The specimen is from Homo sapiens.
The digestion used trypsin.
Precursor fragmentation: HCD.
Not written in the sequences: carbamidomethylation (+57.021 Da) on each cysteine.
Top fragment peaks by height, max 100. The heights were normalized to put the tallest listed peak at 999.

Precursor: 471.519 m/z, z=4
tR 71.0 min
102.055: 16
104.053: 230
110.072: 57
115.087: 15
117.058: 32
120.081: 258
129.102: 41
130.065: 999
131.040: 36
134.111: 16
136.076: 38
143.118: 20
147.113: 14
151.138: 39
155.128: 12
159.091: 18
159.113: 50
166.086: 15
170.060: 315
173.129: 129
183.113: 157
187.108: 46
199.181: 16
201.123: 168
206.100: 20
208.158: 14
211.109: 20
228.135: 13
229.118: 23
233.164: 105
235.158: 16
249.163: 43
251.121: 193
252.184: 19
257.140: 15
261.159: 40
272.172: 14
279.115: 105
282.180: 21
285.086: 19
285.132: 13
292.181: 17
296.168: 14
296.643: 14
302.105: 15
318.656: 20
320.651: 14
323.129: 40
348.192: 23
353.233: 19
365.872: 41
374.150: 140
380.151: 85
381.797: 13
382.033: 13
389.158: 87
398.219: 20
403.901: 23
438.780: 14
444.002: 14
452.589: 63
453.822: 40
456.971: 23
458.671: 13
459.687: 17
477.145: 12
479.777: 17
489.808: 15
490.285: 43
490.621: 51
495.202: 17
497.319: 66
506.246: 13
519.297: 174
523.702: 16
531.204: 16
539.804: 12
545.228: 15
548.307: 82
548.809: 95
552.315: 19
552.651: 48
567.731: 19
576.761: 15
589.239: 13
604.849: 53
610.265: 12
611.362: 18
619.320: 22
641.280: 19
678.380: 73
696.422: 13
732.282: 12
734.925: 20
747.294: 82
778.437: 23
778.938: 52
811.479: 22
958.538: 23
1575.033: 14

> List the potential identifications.
EVVSLFLHFTVNPKPR (confidence 99%)

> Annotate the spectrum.
  120.081 immonium F
  519.297 y13+++
  201.123 a2
  548.809 y9++ M+1
  548.307 y9++
  678.380 y11++
  497.319 y4
  452.589 y11+++
  110.072 immonium H
  604.849 y10++
  490.621 y12+++ M+1
  490.285 y12+++
  249.163 y4++
  365.872 y9+++
  778.437 y13++
  229.118 b2
  348.192 internal-SLF
  958.538 y8
  811.479 y7
  211.109 b2-H2O
  398.219 internal-FLH
  734.925 y12++
  552.315 y14+++
  611.362 y5
  479.777 y8++
  102.055 a1
  272.172 y2

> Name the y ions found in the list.
y2, y4, y5, y7, y8, y9, y10, y11, y12, y13 and y14.

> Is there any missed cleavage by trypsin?
None.

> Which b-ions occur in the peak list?
b2.

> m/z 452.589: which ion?
The annotation at m/z 452.589 is y11+++, which stands for the last 11 residues (FLHFTVNPKPR), charge 3+.